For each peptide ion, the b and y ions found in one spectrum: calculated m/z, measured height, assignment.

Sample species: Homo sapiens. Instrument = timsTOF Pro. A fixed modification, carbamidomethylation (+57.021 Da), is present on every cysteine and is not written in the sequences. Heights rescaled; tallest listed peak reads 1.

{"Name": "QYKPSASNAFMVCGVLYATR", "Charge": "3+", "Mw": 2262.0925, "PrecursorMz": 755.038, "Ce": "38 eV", "Mz": [292.129,438.714,510.267,547.767,623.351,675.346,722.420,779.441,877.424,939.472,947.458,994.474,1038.540,1094.526,1169.581,1225.567], "abundance": [0.54,0.37,0.35,1.00,0.30,0.42,0.29,0.40,0.05,0.33,0.28,0.35,0.33,0.46,0.31,0.33], "ion": ["b2","b8++","y4","b10++","y5","b6","y6","y7","b16++","y8","b9","b18++","y9","b10","y10","b11"]}

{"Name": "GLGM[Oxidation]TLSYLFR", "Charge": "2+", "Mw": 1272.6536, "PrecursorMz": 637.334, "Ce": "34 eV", "Mz": [228.134,322.187,435.271,476.217,598.335,676.333,685.367,798.451,899.499,1046.534,1103.555], "abundance": [0.69,0.55,0.51,0.59,0.38,0.35,1.00,0.44,0.63,0.05,0.25], "ion": ["b3","y2","y3","b5","y4","b7","y5","y6","y7","y8","y9"]}

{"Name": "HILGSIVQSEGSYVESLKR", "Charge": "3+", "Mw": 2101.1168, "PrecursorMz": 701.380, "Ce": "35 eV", "Mz": [251.150,252.169,303.214,360.724,364.234,416.298,421.256,424.753,491.272,503.330,508.288,519.783,584.304,604.817,621.372,627.820,632.373,691.849,720.440,731.441,741.383,841.441,848.499,869.952,894.504,900.462,926.494,935.531,981.536,983.036,1038.558,1064.573,1121.595,1167.600,1208.627,1254.632,1382.691], "abundance": [0.26,0.39,0.23,0.39,0.29,0.42,0.37,0.46,0.43,0.22,0.30,0.34,0.40,0.37,0.68,0.29,0.72,0.51,0.83,0.23,0.43,0.26,0.49,0.44,0.64,0.08,1.00,0.26,0.43,0.27,0.19,0.15,0.18,0.41,0.27,0.44,0.13], "ion": ["b2","y4++","y2","b7++","b3","y3","b4","b8++","y8++","y4","b5","y9++","y10++","b12++","b6","y11++","y5","y12++","b7","y6","y13++","y15++","b8","y16++","y7","b17++","y17++","b9","y8","y18++","y9","b10","b11","y10","b12","y11","y12"]}

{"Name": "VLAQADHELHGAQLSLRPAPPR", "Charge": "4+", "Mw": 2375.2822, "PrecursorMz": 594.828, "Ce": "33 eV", "Mz": [269.161,369.224,440.262,447.269,483.293,503.811,537.314,586.296,603.359,631.870,685.844,693.415,700.399,735.378,756.942,806.500,821.463,889.992,947.506,977.505,983.024,1053.066], "abundance": [0.83,0.40,0.30,0.67,0.44,0.53,0.54,0.44,0.14,0.73,0.12,0.47,1.00,0.40,0.62,0.36,0.82,0.52,0.60,0.42,0.53,0.44], "ion": ["y5++","y3","y4","y8++","b5","y9++","y5","b11++","y11++","y12++","b13++","y6","y13++","b7","y14++","y7","y15++","y16++","y17++","b9","y18++","b20++"]}

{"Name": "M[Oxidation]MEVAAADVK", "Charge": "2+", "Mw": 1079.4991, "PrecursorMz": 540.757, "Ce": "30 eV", "Mz": [246.181,279.083,361.208,408.126,432.245,503.282,507.194,574.320,578.231,673.388,720.305,802.430,835.332,933.471], "abundance": [0.36,0.26,0.30,0.51,0.25,0.43,0.26,0.38,0.28,1.00,0.19,0.61,0.21,0.27], "ion": ["y2","b2","y3","b3","y4","y5","b4","y6","b5","y7","b7","y8","b8","y9"]}

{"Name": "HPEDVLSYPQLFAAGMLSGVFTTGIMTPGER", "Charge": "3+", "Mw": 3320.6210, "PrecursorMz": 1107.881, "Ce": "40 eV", "Mz": [458.236,559.283,605.300,690.324,691.341,713.854,749.372,784.891,803.408,813.402,860.429,878.922,935.464,941.436,961.477,978.980,1007.491,1057.025,1062.525,1130.559,1181.083,1209.593,1260.117,1279.632,1308.662,1365.683,1382.180,1426.700,1452.715,1497.737], "abundance": [0.48,1.00,0.76,0.59,0.52,0.79,0.54,0.36,0.42,0.40,0.45,0.58,0.64,0.32,0.50,0.72,0.48,0.56,0.32,0.34,0.42,0.39,0.34,0.13,0.51,0.22,0.61,0.29,0.42,0.37], "ion": ["y4","y5","y11++","y6","b6","b12++","b13++","b14++","y7","b15++","y8","b16++","b17++","b8","y9","b18++","b19++","b20++","y10","b21++","b22++","y11","b24++","b11","y12","y13","b26++","b12","y14","b13"]}

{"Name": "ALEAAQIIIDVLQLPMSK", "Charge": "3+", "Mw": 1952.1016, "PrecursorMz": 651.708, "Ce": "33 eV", "Mz": [314.171,385.208,456.245,462.238,575.322,584.304,685.410,697.388,703.381,816.465,915.533,1030.560], "abundance": [0.67,1.00,0.29,0.82,0.60,0.59,0.44,0.84,0.41,0.94,0.44,0.67], "ion": ["b3","b4","b5","y4","y5","b6","y12++","b7","y6","y7","y8","y9"]}